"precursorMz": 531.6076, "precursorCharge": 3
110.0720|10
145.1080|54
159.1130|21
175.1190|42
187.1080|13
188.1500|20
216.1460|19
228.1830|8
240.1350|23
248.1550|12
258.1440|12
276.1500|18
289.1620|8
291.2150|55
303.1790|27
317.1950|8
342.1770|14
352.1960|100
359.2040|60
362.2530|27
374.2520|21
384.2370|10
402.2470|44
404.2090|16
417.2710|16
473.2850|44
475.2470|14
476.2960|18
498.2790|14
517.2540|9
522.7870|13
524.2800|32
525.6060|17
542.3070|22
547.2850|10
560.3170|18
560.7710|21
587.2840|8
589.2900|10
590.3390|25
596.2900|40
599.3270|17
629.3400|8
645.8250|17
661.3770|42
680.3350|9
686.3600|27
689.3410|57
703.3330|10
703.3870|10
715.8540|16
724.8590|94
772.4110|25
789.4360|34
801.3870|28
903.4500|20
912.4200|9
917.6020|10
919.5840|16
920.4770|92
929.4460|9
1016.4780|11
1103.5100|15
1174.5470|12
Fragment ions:
| m/z | ion |
|---|---|
| 145.1080 | whole tag |
| 159.1130 | int SV-CO |
| 175.1190 | y1+ |
| 187.1080 | int SV |
| 188.1500 | a1+ |
| 216.1460 | b1+ |
| 240.1350 | int SVA-H2O |
| 258.1440 | int SVA |
| 303.1790 | b2+ |
| 342.1770 | y3-NH3+ |
| 352.1960 | y6++ |
| 359.2040 | y3+ |
| 374.2520 | a3+ |
| 384.2370 | b3-H2O+ |
| 402.2470 | b3+ |
| 473.2850 | b4+ |
| 498.2790 | y4-NH3+ |
| 517.2540 | y9++ |
| 525.6060 | parent-H2O+++ |
| 542.3070 | b5-H2O+ |
| 560.3170 | b5+ |
| 560.7710 | y10++ |
| 587.2840 | y11-H2O++ |
| 596.2900 | y11++ |
| 599.3270 | y5-NH3+ |
| 629.3400 | b6-H2O+ |
| 645.8250 | y12++ |
| 680.3350 | y13-H2O++ |
| 686.3600 | y6-NH3+ |
| 689.3410 | y13++ |
| 703.3870 | y6+ |
| 801.3870 | y7-NH3+ |
| 929.4460 | y8-NH3+ |
| 1016.4780 | y9-NH3+ |
| 1103.5100 | y10-NH3+ |
| 1174.5470 | y11-NH3+ |
Peptide: [+144.1021]-ASVASSQDSTRPSR
ID confidence: 99%
Other candidates: none in contention
Chemical formula: C60[13C]3H109N22[15N]O25
Monoisotopic mass: 1591.8036 Da
Error: -1.6 ppm
Matched intensity: 57%
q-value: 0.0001
Source protein: Ferritin, mitochondrial (Ftmt, Q9D5H4)
Location: 50-63

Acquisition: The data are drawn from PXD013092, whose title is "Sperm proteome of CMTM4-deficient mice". The sample analysed here came from Mus musculus. Experimental condition: material: sperm; itraq mix: Cmtm4 knockout and wild type. Proteins were subjected to digestion with trypsin. Acquisition was done on Q Exactive.